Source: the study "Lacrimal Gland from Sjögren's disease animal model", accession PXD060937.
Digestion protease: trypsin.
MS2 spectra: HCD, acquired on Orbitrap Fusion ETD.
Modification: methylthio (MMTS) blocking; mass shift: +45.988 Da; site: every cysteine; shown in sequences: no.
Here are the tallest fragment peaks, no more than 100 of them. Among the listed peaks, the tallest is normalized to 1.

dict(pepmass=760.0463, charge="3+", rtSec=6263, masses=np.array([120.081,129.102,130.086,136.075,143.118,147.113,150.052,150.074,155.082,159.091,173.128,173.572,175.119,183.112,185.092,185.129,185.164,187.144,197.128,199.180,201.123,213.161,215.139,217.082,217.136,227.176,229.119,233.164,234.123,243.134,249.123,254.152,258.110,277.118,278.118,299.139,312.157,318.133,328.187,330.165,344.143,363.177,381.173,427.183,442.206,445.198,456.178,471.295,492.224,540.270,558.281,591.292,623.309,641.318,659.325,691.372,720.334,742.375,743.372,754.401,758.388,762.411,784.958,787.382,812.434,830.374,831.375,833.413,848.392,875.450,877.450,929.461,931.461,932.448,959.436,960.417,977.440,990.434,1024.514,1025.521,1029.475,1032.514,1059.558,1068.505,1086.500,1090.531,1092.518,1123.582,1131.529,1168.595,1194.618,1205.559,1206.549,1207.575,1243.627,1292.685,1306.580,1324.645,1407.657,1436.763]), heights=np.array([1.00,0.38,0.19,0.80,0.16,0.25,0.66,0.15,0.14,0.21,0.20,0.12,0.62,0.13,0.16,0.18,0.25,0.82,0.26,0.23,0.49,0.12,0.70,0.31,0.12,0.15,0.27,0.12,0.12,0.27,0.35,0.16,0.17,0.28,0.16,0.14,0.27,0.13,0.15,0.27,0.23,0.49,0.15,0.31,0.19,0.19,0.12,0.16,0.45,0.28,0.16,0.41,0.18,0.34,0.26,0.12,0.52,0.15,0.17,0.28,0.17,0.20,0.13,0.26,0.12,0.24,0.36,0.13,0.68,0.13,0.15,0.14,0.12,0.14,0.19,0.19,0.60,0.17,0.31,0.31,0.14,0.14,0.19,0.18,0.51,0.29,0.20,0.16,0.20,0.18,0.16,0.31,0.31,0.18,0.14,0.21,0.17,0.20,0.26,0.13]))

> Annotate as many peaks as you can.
[(175.119, "y1 +R"), (363.177, "y3 +GM"), (492.224, "y4 +E"), (591.292, "y5 +V"), (720.334, "y6 +E"), (848.392, "y7 +Q"), (977.440, "y8 +E"), (1090.531, "y9 +L"), (1205.559, "y10 +D"), (1306.580, "y11 +T"), (1407.657, "y12 +T"), (1032.514, "y18^2+"), (215.139, "b2 +TL"), (330.165, "b3 +D"), (445.198, "b4 +D"), (558.281, "b5 +L"), (659.325, "b6 +T"), (830.374, "y7-18"), (831.375, "y7-17"), (959.436, "y8-18"), (960.417, "y8-17"), (197.128, "b2-18"), (312.157, "b3-18"), (427.183, "b4-18"), (540.270, "b5-18"), (641.318, "b6-18"), (754.401, "b7-18"), (187.144, "a2"), (344.143, "internal LDD")]

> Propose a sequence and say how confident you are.
TLDDLTIVTTDLEQEVEGMR, high, 90%

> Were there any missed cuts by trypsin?
There are none.

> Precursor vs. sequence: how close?
By calculation the m/z is 760.0421, which means an error of +5.5 ppm.